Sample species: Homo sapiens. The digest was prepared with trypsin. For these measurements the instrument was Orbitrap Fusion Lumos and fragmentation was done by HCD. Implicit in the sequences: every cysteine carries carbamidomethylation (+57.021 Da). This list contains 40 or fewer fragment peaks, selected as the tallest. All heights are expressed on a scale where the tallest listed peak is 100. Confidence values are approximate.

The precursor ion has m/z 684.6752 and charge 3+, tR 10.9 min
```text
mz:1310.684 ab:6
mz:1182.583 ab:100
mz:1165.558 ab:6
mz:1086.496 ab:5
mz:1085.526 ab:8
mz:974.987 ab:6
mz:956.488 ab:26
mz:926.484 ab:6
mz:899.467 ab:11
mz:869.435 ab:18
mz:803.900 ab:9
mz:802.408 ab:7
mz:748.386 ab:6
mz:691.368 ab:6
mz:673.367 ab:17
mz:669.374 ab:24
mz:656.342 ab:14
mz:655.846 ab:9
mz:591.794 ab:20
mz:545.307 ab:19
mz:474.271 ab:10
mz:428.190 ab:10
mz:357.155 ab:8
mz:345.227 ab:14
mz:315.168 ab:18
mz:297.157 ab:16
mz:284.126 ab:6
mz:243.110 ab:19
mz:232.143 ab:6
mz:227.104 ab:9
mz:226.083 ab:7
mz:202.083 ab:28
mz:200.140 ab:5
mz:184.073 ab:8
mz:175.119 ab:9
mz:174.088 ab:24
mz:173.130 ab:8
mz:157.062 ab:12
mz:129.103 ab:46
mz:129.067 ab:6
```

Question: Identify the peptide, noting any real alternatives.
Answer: NSLNQNAKPEGPEQAELGR
Estimated confidence: 0.99

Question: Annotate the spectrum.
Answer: y1+ 175.12; y2+ 232.14; y3+ 345.23; y4+ 474.27; y5+ 545.31; y6+ 673.37; y7+ 802.41; y8+ 899.47; y9+ 956.49; y10+ 1085.53; y11+ 1182.58; y11++ 591.79; y12+ 1310.68; y12++ 655.85; y13++ 691.37; y14++ 748.39; y16++ 869.44; b2+ 202.08; b3+ 315.17; y6-NH3+ 656.34; y11-NH3+ 1165.56; y15-NH3++ 803.90; b2-H2O+ 184.07; b3-H2O+ 297.16; a2+ 174.09; AK internal 200.14; PE internal 227.10; NQ internal 243.11; PEG internal 284.13; NQN internal 357.16; NQNA internal 428.19

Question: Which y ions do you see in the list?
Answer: y1, y2, y3, y4, y5, y6, y7, y8, y9, y10, y11, y12, y13, y14 and y16.

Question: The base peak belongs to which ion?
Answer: mz=1182.583; ion=y11+; description=the last 11 residues (PEGPEQAELGR), charge 1+